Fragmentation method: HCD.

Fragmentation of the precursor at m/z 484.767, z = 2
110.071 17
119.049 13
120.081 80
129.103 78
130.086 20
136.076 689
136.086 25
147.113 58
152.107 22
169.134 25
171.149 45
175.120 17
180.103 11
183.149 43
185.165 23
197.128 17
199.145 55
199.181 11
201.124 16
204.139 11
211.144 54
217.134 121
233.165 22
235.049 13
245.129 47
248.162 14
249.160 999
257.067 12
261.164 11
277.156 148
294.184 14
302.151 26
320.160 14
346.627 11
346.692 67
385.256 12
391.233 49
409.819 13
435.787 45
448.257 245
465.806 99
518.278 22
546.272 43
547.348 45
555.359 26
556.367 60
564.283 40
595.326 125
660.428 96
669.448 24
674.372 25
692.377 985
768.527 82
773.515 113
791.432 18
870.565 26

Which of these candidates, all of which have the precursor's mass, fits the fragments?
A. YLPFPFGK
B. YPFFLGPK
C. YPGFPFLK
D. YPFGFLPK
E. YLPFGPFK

Answer: E
b and y ions matched to peaks: 6 for A, 1 for B, 1 for C, 1 for D and 8 for E.

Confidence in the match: firm, 99%
Peak assignments:
| m/z | ion |
|---|---|
| 120.081 | imm(F) |
| 129.103 | y1-H2O |
| 130.086 | y1-NH3 |
| 136.076 | imm(Y) |
| 147.113 | y1 |
| 183.149 | internal LP-CO |
| 211.144 | internal LP |
| 217.134 | internal PF-CO |
| 245.129 | internal PF |
| 249.160 | a2 |
| 277.156 | b2 |
| 294.184 | y2 |
| 302.151 | internal PFG |
| 346.692 | y6²⁺ |
| 391.233 | y3 |
| 448.257 | y4 |
| 546.272 | internal PFGPF |
| 595.326 | y5 |
| 692.377 | y6 |